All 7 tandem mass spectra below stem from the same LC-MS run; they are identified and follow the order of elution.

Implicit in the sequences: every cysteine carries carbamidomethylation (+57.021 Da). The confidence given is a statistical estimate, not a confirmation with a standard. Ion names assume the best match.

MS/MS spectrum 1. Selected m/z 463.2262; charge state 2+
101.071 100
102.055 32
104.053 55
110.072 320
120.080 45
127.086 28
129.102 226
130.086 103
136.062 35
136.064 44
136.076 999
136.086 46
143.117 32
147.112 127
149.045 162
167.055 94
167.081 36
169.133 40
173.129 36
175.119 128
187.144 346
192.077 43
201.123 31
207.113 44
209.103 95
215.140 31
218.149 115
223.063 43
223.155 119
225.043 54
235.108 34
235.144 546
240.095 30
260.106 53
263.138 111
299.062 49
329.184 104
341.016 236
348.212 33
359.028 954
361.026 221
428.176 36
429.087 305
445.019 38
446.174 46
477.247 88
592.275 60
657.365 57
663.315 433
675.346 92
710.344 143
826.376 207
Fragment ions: 147.112 (y1 +K); 218.149 (y2 +A); 477.247 (y4 +MQ); 592.275 (y5 +D); 663.315 (y6 +A); 826.376 (y7 +Y); 263.138 (b2 +VY); 129.102 (y1-H2O); 130.086 (y1-NH3); 201.123 (y2-NH3); 329.184 (y3-NH3); 235.144 (a2); 101.071 (imm. Q); 104.053 (imm. M); 136.076 (imm. Y)
Match: VYADMQAK
Confidence: 99%

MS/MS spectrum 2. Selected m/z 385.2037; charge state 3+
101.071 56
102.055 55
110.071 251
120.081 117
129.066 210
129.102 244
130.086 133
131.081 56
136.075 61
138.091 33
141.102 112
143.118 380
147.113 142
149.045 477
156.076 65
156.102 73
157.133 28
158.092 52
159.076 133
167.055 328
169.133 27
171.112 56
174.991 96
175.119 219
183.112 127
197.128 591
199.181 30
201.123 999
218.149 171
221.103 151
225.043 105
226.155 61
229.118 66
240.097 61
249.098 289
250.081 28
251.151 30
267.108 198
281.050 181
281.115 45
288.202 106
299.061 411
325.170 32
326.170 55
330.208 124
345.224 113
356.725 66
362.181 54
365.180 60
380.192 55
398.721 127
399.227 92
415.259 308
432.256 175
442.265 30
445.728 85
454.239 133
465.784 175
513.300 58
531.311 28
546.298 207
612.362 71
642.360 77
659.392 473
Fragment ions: 175.119 (y1 +R); 288.202 (y2 +I); 345.224 (y3 +G); 432.256 (y4 +S); 546.298 (y5 +N); 398.721 (y7^2+ +HL); 229.118 (b2 +DL); 158.092 (y1-NH3); 642.360 (y6-NH3); 454.239 (y8-H2O^2+); 201.123 (a2); 362.181 (internal LEH-H2O); 380.192 (internal LEH); 102.055 (imm. E); 110.071 (imm. H)
Match: DLEHLNSGIR
Confidence: 99%

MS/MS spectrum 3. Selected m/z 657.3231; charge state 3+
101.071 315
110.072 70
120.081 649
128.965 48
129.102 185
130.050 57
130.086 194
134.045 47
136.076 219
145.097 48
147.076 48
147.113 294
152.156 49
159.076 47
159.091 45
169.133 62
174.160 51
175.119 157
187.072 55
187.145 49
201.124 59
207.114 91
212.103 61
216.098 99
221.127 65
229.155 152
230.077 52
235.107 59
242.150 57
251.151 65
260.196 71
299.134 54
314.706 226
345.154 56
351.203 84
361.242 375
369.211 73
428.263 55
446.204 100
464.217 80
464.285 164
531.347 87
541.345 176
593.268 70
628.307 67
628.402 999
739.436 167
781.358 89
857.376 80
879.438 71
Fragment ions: 147.113 (y1 +K); 260.196 (y2 +I); 361.242 (y3 +T); 531.347 (y5 +AV); 628.402 (y6 +P); 314.706 (y6^2+); 235.107 (b2 +FS); 464.217 (b4 +QT); 129.102 (y1-H2O); 130.086 (y1-NH3); 739.436 (y7-NH3); 628.307 (y12-NH3^2+); 345.154 (b3-H2O); 446.204 (b4-H2O); 593.268 (b5-H2O); 781.358 (b7-H2O); 207.114 (a2); 159.076 (internal AD-CO); 187.072 (internal AD); 201.124 (internal VT); 216.098 (internal SQ); 230.077 (internal DN); 369.211 (internal PAVT); 101.071 (imm. Q); 120.081 (imm. F)
Match: FSQTFSTADDNQPAVTIK
Confidence: 90%

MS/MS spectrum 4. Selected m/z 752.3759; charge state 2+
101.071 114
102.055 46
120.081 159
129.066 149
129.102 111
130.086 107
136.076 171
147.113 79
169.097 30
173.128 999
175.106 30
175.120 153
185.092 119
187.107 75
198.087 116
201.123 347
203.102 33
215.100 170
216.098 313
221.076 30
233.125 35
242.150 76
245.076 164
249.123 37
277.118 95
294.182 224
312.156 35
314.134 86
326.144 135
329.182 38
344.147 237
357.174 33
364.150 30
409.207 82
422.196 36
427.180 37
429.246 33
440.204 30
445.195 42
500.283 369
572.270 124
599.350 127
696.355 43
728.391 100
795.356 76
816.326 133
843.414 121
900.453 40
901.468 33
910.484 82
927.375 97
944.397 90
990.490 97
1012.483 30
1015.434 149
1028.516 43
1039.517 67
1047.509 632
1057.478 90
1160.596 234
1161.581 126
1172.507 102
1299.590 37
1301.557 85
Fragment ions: 175.120 (y1 +R); 500.283 (y4 +PLD); 599.350 (y5 +V); 728.391 (y6 +E); 843.414 (y7 +D); 990.490 (y8 +F); 1047.509 (y9 +G); 1160.596 (y10 +I); 129.066 (b2 +GA); 216.098 (b3 +S); 198.087 (b3-H2O); 326.144 (b4-H2O); 101.071 (a2); 329.182 (internal SQI); 344.147 (internal DEV); 102.055 (imm. E); 120.081 (imm. F)
Match: GASQIGFDEVPLDR
Confidence: 99%

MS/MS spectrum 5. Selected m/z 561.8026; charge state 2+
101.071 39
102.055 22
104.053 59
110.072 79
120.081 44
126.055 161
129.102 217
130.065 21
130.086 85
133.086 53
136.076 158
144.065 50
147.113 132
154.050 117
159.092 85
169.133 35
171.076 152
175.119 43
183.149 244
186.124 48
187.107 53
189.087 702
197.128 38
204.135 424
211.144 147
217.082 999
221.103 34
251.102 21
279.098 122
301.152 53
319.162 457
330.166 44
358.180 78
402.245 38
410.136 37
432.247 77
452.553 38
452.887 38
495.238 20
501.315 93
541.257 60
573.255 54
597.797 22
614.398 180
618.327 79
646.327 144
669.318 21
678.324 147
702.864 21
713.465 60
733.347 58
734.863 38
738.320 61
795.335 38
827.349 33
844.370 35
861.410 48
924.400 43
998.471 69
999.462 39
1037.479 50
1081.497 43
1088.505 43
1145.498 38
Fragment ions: 175.119 (y1 +R); 402.245 (y4 +AVG); 501.315 (y5 +V); 614.398 (y6 +L); 713.465 (y7 +V); 279.098 (b2 +YD); 410.136 (b3 +M); 251.102 (a2); 104.053 (imm. M); 136.076 (imm. Y)
Match: YDMVLVAVGR
Confidence: 90%

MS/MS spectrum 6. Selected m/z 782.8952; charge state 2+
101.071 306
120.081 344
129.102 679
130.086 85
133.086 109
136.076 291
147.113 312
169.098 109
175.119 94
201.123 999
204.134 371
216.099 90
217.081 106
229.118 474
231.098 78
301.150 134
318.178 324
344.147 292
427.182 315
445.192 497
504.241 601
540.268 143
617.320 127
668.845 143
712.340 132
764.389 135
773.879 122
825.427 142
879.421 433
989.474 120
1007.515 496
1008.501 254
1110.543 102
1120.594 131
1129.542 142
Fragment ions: 147.113 (y1 +K); 204.134 (y2 +G); 318.178 (y3 +N); 504.241 (y5 +GE); 617.320 (y6 +I); 764.389 (y7 +F); 879.421 (y8 +D); 1007.515 (y9 +K); 1120.594 (y10 +L); 668.845 (y12^2+ +DT); 229.118 (b2 +DL); 344.147 (b3 +D); 445.192 (b4 +T); 129.102 (y1-H2O); 130.086 (y1-NH3); 301.150 (y3-NH3); 427.182 (b4-H2O); 540.268 (b5-H2O); 201.123 (a2); 217.081 (internal DT); 120.081 (imm. F)
Match: DLDTLKDFIGENGK
Confidence: 99%

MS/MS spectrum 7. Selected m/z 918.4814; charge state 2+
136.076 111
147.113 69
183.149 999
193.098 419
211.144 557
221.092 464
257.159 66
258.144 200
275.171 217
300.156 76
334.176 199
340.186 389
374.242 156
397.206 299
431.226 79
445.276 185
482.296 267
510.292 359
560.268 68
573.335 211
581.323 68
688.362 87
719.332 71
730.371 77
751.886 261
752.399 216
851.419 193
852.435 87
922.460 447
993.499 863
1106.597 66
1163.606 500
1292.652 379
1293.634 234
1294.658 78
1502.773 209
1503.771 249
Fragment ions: 147.113 (y1 +K); 275.171 (y2 +Q); 374.242 (y3 +V); 445.276 (y4 +A); 573.335 (y5 +Q); 688.362 (y6 +D); 851.419 (y7 +Y); 922.460 (y8 +A); 993.499 (y9 +A); 1163.606 (y11 +GI); 1292.652 (y12 +E); 1502.773 (y14 +PI); 221.092 (b2 +GY); 334.176 (b3 +L); 431.226 (b4 +P); 730.371 (b7 +IEG); 257.159 (y2-H2O); 258.144 (y2-NH3); 193.098 (a2); 183.149 (internal LP-CO); 211.144 (internal LP); 300.156 (internal IEG); 340.186 (internal PIE); 397.206 (internal PIEG); 510.292 (internal PIEGI); 136.076 (imm. Y); 1503.771 (y14 iso1)
Match: GYLPIEGIAAYDQAVQK
Confidence: 99%

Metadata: The peptides result from digestion with trypsin. Measured on Q Exactive HF (HCD).